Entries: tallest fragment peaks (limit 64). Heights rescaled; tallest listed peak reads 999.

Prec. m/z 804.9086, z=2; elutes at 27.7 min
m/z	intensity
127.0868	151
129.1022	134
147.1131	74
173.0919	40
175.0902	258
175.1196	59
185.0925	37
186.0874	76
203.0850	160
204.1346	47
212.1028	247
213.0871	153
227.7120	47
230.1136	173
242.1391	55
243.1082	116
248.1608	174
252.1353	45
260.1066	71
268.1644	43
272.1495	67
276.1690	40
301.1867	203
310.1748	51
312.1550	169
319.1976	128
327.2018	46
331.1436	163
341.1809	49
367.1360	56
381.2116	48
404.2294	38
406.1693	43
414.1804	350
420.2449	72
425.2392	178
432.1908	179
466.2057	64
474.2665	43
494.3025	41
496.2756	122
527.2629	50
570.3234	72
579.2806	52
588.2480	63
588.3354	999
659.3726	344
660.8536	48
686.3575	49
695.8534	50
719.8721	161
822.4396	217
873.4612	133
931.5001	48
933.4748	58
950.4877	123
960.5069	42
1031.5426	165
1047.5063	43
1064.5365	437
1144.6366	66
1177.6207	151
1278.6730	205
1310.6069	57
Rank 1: AMQTINQYAPATATK, almost certain
Molecular formula: C69H113N19O23S; Calculated mass: 1607.7977 Da; Explained intensity: 67%; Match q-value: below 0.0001; Protein's organism: Myxococcus xanthus; Neutral mass: 1607.803 Da; Stretches of unproven order: A1-M2, P10-A11
Matched peaks: 147.1131 y1 +K | 248.1608 y2 +T | 319.1976 y3 +A | 420.2449 y4 +T | 588.3354 y6 +PA | 659.3726 y7 +A | 822.4396 y8 +Y | 950.4877 y9 +Q | 1064.5365 y10 +N | 1177.6207 y11 +I | 1278.6730 y12 +T | 203.0850 b2 +AM | 331.1436 b3 +Q | 432.1908 b4 +T | 129.1022 y1-H2O | 301.1867 y3-H2O | 570.3234 y6-H2O | 933.4748 y9-NH3 | 1047.5063 y10-NH3 | 414.1804 b4-H2O | 527.2629 b5-H2O | 175.0902 a2 | 173.0919 int(AT) | 212.1028 int(QT-H2O) | 230.1136 int(QT) | 243.1082 int(NQ) | 260.1066 int(MQ) | 341.1809 int(APAT) | 406.1693 int(NQY)

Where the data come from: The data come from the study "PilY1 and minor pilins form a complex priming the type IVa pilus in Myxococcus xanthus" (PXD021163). Biological source: Myxococcus xanthus DK 1622. Sample details: strain: DK1622 derivative. Digestion was done with trypsin. The mass spectrometer was Q Exactive.